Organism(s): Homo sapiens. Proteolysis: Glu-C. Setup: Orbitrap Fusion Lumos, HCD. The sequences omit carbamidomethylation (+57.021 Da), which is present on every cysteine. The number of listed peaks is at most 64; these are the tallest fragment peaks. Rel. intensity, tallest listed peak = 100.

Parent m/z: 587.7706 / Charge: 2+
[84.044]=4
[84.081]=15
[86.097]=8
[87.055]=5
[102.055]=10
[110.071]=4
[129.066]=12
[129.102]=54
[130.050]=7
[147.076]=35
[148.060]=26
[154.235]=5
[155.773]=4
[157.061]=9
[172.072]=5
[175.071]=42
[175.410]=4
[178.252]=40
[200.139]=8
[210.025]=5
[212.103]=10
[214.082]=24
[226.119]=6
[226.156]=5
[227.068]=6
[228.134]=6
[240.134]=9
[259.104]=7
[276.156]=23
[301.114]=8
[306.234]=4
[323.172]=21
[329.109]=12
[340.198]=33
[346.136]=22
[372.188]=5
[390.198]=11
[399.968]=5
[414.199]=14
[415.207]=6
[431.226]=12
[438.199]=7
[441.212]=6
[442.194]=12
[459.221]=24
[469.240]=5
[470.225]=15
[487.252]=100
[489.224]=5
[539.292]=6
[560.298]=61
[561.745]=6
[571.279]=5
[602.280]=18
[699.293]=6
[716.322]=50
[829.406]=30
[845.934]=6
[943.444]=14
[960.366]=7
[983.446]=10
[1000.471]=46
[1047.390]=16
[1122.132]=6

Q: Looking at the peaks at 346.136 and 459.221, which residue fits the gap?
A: The gap is 113.085, which matches leucine or isoleucine (L/I), residue mass 113.084.

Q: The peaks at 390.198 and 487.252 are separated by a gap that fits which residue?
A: With a residue mass of 97.053, proline (P) matches the gap of 97.054.

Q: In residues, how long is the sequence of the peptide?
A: Its length is 11 residues.

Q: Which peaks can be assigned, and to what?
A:
  148.060 y1 +E
  276.156 y2 +K
  390.198 y3 +N
  487.252 y4 +P
  602.280 y5 +D
  716.322 y6 +N
  829.406 y7 +L
  415.207 y7++
  943.444 y8 +N
  1000.471 y9 +G
  175.071 b2 +SS
  346.136 b4 +GN
  459.221 b5 +L
  130.050 y1-H2O
  372.188 y3-H2O
  469.240 y4-H2O
  470.225 y4-NH3
  699.293 y6-NH3
  983.446 y9-NH3
  157.061 b2-H2O
  214.082 b3-H2O
  329.109 b4-NH3
  441.212 b5-H2O
  442.194 b5-NH3
  147.076 a2
  431.226 a5
  172.072 internal GN
  200.139 internal NL-CO
  212.103 internal PN
  228.134 internal NL
  259.104 internal SGN
  340.198 internal PNK
  84.044 Imm-E-H2O
  84.081 Imm-K-NH3
  86.097 Imm-L/I
  87.055 Imm-N
  102.055 Imm-E

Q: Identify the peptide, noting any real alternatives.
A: SSGNLNDPNKE
How sure: firm, 99%

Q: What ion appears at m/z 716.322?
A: The peak at m/z 716.322 is y6: the last 6 residues (NDPNKE), charge 1+.

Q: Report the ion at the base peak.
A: m/z 487.252 is y4: the last 4 residues (PNKE), charge 1+.

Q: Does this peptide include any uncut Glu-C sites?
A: None.